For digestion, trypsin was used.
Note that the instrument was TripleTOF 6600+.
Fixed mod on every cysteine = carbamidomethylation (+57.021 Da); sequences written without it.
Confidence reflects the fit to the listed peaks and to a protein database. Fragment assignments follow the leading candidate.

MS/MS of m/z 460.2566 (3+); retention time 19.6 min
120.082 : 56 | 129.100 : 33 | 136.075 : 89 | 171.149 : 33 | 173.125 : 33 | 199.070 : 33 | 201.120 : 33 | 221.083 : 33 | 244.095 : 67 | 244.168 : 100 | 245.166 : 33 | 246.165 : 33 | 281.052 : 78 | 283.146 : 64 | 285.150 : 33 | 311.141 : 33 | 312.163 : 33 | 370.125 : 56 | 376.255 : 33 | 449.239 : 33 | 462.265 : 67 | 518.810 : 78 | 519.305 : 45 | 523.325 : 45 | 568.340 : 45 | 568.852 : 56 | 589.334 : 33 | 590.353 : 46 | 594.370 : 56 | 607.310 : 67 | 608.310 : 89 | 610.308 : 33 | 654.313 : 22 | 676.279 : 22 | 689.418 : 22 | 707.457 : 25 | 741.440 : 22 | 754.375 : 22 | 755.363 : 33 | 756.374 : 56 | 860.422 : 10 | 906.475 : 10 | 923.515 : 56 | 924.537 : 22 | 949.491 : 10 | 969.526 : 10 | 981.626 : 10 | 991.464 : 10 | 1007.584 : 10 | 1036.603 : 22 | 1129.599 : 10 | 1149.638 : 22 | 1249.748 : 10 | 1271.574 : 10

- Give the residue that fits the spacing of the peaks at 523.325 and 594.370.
  Observed 71.045, residue mass 71.037, matched to alanine (A).

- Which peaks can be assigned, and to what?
  376.26 [y3+ +TKK], 523.33 [y4+ +F], 594.37 [y5+ +A], 707.46 [y6+ +I], 923.52 [y8+ +SE], 462.27 [y8++], 1036.60 [y9+ +L], 518.81 [y9++], 568.34 [y10++ +V], 244.10 [b2+ +NE], 654.31 [b6-H2O+], 608.31 [b11-NH3++], 120.08 [imm(F)]

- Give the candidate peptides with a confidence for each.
  NEVLSEIAFTKK
Confidence: 99%
Other candidates: none in contention

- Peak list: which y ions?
  y3, y4, y5, y6, y8, y9 and y10.

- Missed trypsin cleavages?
  1 (after K11).